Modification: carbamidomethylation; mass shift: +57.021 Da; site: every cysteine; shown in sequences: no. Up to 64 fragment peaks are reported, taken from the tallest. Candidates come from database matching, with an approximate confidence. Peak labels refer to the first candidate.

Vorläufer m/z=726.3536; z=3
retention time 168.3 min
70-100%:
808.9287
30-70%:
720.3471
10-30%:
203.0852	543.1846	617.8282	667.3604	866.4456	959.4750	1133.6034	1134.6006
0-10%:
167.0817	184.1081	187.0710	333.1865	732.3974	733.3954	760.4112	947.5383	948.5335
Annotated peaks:
333.1865 y3 +GTR
617.8282 y11 2+
667.3604 y12 2+ +V
760.4112 y13 2+ +W
808.9287 y14 2+ +P
866.4456 y15 2+ +D
959.4750 y17 2+ +GE
543.1846 b5-H2O
720.3471 parent-H2O 3+
187.0710 internal-GE
Peptide: QMGEDPWVAITARYPEGTR (0.90)
Modifications: none
Chemical formula: C95H145N27O30S
Calculated monoisotopic mass: 2176.0371 Da
Bonds covered: 7 of 18
Source protein: 30S ribosomal protein S1 (rpsA, Q88M03)
Protein's organism: Pseudomonas putida
Measured neutral mass: 2176.039 Da

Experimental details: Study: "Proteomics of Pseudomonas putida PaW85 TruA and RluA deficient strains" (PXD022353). Sample from Pseudomonas putida KT2440. Conditions of this sample: strain: PaW85 (KT2440 isogenic); material: whole cells; genotype: truA deletion; medium: M9 glucose + casamino acids; time: mid-log phase. Cleaved with trypsin. Instrument of acquisition: LTQ Orbitrap XL.